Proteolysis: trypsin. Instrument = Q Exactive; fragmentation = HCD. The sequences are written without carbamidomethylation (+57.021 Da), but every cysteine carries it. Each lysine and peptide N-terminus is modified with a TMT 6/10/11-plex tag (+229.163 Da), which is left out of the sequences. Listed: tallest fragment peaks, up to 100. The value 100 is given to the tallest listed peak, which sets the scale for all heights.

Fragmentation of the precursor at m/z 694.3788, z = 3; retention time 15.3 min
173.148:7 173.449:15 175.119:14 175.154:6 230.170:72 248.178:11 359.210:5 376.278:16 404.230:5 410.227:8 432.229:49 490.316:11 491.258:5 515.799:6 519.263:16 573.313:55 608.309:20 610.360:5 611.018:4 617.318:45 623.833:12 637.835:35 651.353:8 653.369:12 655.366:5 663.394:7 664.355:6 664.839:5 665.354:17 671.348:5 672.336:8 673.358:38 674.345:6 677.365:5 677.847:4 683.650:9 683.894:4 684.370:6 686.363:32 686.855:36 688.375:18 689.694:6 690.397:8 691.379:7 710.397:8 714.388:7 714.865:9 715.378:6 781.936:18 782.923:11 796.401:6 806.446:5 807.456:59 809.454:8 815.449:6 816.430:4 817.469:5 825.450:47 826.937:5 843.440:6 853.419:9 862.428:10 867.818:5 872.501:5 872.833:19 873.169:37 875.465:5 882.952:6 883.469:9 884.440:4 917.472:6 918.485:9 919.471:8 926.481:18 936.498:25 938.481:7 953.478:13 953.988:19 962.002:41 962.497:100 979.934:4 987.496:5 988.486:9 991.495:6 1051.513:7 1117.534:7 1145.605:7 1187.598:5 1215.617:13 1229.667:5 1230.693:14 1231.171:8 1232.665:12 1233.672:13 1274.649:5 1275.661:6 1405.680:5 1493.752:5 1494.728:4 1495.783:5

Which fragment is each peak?
376.278: y1
490.316: y2
653.369: y3
710.397: y4
807.456: y5
404.230: y5^2
936.498: y6
1051.513: y7
781.936: y10^2
825.450: y11^2
882.952: y12^2
432.229: b2
519.263: b3
515.799: b6^2
1145.605: b7
573.313: b7^2
1274.649: b8
637.835: b8^2
686.363: b9^2
714.865: b10^2
796.401: b11^2
853.419: b12^2
918.485: y6-H2O
919.471: y6-NH3
816.430: y11-H2O^2
677.365: b9-H2O^2
677.847: b9-NH3^2
491.258: a3
688.375: precursor-H2O^3
230.170: tag ion
1275.661: b8 M+1

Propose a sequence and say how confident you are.
SDSPGKDEPGYNK
Confidence: very likely, 90%

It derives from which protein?
RPM1-interacting protein 4 (RIN4) family protein (At2g04410, F4IV84), residues 42 to 54 (other genes whose proteins hold it: 1).

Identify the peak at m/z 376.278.
The ion y1 gives the peak at m/z 376.278; it corresponds to the last residue (K), charge 1+.

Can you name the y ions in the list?
y1, y2, y3, y4, y5, y6, y7, y10, y11 and y12.